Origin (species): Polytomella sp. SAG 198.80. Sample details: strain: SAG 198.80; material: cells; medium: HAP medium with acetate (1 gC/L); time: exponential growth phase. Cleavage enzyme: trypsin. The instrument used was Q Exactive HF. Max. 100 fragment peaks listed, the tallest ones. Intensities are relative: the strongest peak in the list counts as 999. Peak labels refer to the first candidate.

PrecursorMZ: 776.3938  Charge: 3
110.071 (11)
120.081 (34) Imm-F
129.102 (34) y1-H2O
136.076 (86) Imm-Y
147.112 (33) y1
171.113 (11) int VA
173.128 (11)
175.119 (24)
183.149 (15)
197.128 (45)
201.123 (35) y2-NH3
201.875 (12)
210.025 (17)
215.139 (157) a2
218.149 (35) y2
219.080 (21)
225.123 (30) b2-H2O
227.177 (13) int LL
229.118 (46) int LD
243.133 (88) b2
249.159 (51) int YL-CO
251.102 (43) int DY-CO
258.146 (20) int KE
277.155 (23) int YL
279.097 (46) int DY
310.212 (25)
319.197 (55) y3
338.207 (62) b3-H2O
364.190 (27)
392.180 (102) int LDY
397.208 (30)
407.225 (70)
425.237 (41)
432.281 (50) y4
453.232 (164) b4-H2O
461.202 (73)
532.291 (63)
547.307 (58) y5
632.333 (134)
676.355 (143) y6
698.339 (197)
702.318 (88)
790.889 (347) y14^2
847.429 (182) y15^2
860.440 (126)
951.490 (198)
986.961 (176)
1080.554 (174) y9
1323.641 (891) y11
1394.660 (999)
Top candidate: ELLDYLSVADQEFKEDLTAK
Probability correct: 99%
Modified residues: none
Share of listed intensity explained: 56%
Source protein: Clathrin/coatomer adaptor adaptin-like N-terminal domain-containing protein (PPAR00522_LOCUS20366, A0A7S0VI03)
Protein positions: 72-91
Order not shown by the fragments: E1-L2, L3-Y5, S7-A9, D10-Q11, E12-K14